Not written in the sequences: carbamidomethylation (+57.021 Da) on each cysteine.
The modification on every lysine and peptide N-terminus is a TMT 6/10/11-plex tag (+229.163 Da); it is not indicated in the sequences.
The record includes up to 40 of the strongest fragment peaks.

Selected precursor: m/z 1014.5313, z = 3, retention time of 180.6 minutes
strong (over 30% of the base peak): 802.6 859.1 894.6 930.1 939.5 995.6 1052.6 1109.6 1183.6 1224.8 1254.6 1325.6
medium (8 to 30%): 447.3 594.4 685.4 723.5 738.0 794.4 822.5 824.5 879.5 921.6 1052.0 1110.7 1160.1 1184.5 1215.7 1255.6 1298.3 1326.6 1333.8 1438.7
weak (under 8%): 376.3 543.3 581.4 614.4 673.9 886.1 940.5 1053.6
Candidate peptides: {"ALEAAHGPGQANQEIAAMIDTEFAK": "99%"}
Precursor error: +0.9 ppm
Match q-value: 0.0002
Species: Homo sapiens
Observed mass: 3040.572 Da
Residues whose order the peaks leave open: A1-E3, P8-Q10, A11-N12
Assigned peaks: 930.1: b17²⁺, 894.6: b16²⁺, 859.1: b15²⁺, 802.6: b14²⁺, 1052.6: y7, 939.5: y6, 1325.6: y10, 1109.6: b20²⁺, 1254.6: y9, 995.6: b18²⁺, 1183.6: y8, 1224.8: b22²⁺, 824.5: y5, 1333.8: b24²⁺, 822.5: b6, 1298.3: b23²⁺, 594.4: y3, 738.0: b13²⁺, 685.4: b5, 1052.0: b19²⁺, 1438.7: y11, 879.5: b7, 723.5: y4, 1326.6: y10 isotope, 1215.7: b22-H2O²⁺ or b11-NH3, 794.4: a6 or b14-NH3²⁺, 1160.1: b21²⁺, 447.3: y2, 1255.6: y9 isotope, 1184.5: y8 isotope, 376.3: y1, 673.9: b12²⁺, 940.5: y6 isotope, 543.3: b3, 1053.6: y7 isotope, 581.4: b10²⁺, 614.4: b4

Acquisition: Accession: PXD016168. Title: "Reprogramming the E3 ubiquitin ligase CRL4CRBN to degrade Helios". Sample organism: Homo sapiens. Conditions of this sample: run type: fraction series; strain: Jurkat; material: cells; health: T-cell acute lymphoblastic leukemia cell line; time: 4 hours; tmt channels: vehicle (DMSO) x3, ALV1 1 µM, ALV2 1 µM; fraction: 4. Digestion of the proteins employed trypsin. Instrument: Orbitrap Fusion Lumos; fragmentation: CID. Fragment m/z values are accurate only to about 0.5.